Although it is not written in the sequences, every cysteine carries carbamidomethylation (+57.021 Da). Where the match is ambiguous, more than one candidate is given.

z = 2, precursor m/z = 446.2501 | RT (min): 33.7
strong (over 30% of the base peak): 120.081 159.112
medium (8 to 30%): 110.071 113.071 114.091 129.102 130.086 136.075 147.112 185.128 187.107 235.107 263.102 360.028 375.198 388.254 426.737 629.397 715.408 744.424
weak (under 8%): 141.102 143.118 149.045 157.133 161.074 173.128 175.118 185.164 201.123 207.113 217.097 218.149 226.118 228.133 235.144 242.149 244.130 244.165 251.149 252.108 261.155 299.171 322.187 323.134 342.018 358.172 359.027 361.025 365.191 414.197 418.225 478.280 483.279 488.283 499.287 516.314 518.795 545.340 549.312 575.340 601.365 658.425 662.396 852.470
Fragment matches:
147.112	y1 +K
218.149	y2 +A
388.254	y4 +GL
516.314	y5 +Q
629.397	y6 +L
744.424	y7 +D
263.102	b2 +FD
129.102	y1-H2O
130.086	y1-NH3
201.123	y2-NH3
499.287	y5-NH3
358.172	b3-H2O
235.107	a2
242.149	int. GLA
299.171	int. LQG
414.197	int. DLQG
120.081	imm F
First choice: FDLQGLAK
Match probability: 99%
Molecular formula: C41H66N10O12 | Error: -0.6 ppm | Explained intensity: 32% | Precursor neutral mass: 890.486 Da | Order not fixed by the main ion series: G5-L6
Probable second peptide in the scan: SVIALHNLINNK, charge 3, m/z 445.93; its peaks: b2 187.107, y2 261.155, y3 375.198, y4 488.283, y5 601.365, y6 715.408, y7 852.470

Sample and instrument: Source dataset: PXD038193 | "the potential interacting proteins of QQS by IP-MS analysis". The biological material was derived from Arabidopsis thaliana. Sample conditions: material: anthers; time: flower stage 12-15; genotype: QQS overexpression (35S:QQS-Flag); extract: anti-FLAG immunoprecipitation. The digesting enzyme was trypsin. Instrument used: LTQ. Fragmentation used: HCD.